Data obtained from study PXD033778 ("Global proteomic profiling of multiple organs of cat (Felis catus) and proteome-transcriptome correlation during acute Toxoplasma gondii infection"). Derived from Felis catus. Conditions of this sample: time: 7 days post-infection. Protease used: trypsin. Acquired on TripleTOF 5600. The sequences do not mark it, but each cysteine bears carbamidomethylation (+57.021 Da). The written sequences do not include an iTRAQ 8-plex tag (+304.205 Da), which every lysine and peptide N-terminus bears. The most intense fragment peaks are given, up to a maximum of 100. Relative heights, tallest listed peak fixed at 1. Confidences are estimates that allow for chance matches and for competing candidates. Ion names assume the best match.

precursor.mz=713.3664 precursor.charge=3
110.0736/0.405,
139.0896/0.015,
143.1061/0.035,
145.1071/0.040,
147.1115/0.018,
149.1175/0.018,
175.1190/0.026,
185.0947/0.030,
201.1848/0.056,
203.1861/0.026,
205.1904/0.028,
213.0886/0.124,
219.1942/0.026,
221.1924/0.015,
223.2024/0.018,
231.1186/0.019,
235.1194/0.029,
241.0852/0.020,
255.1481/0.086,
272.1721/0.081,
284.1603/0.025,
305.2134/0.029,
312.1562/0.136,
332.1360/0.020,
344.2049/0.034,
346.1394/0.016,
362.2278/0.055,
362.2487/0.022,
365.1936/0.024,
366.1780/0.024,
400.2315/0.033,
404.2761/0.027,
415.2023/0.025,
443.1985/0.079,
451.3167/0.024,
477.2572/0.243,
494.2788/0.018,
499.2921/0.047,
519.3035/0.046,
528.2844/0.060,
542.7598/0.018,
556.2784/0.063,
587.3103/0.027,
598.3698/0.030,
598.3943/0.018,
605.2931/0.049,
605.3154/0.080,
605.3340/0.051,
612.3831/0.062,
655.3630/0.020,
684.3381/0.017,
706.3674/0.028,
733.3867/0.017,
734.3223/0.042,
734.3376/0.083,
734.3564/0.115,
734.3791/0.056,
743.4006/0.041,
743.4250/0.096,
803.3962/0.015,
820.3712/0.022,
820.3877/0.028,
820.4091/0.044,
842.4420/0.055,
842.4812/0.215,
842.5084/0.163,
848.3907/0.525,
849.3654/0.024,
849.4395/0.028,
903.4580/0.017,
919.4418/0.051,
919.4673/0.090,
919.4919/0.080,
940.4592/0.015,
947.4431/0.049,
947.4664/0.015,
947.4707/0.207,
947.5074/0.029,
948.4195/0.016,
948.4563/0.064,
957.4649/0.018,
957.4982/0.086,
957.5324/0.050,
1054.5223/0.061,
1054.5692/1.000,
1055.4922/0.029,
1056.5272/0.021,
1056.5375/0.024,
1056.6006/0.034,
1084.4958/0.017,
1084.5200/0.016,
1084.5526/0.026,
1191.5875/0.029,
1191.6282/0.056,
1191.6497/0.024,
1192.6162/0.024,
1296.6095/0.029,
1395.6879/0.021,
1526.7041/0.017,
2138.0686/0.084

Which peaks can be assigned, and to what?
1054.57 → y9
848.39 → b5
110.07 → imm H
477.26 → b2
842.48 → y7
947.47 → b6
312.16 → internal PDV
213.09 → internal PD
734.36 → b4
743.43 → y6
255.15 → y2-17
272.17 → y2
605.32 → b3
556.28 → internal PDVML
612.38 → y5
1191.63 → y10
362.23 → b1
957.53 → y8
499.29 → y4
820.41 → b12^2
400.23 → y3
235.12 → internal HP
305.21 → cleaved tag
1296.61 → b9
706.37 → a4
587.31 → b3-18
175.12 → y1
1056.54 → a7
1395.69 → b10
542.76 → b7^2
1526.70 → b11
1084.52 → b7
346.14 → internal DVM

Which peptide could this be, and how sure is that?
GDQENVHPDVMLVQPR [0.99]

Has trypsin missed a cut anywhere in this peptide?
No site was missed.

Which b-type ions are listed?
b1, b2, b3, b4, b5, b6, b7, b9, b10, b11 and b12.